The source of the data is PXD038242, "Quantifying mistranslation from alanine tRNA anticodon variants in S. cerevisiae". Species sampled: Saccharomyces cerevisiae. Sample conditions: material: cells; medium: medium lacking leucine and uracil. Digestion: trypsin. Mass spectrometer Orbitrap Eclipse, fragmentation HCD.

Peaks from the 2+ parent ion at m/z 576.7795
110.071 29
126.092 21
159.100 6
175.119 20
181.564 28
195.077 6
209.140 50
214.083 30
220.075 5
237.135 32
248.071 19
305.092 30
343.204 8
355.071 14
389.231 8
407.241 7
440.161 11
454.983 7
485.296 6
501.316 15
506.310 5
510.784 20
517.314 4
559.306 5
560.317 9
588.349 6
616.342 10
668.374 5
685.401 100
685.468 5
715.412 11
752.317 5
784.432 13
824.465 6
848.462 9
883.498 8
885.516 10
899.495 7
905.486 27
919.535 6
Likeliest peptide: SC[+57.0215]GYPAAK[+42.0106]TR [firm, 99%]
Calculated mass: 1151.5393 Da; Error: +4.4 ppm; Matched intensity: 41%; Bond coverage: 6 of 9; Source protein: Large ribosomal subunit protein eL37A (RPL37A, P49166); Position in protein: 36-45; Species: Saccharomyces cerevisiae; Specificity: one end was not made by the enzyme; Residues the ladder does not order: S1-C2, A7-T9
Fragment ions:
mz,ion
175.119,y1
517.314,y4
588.349,y5
685.401,y6
343.204,y6^2
848.462,y7
905.486,y8
248.071,b2
305.092,b3
668.374,y6-17
220.075,a2
126.092,imm K(ac)-17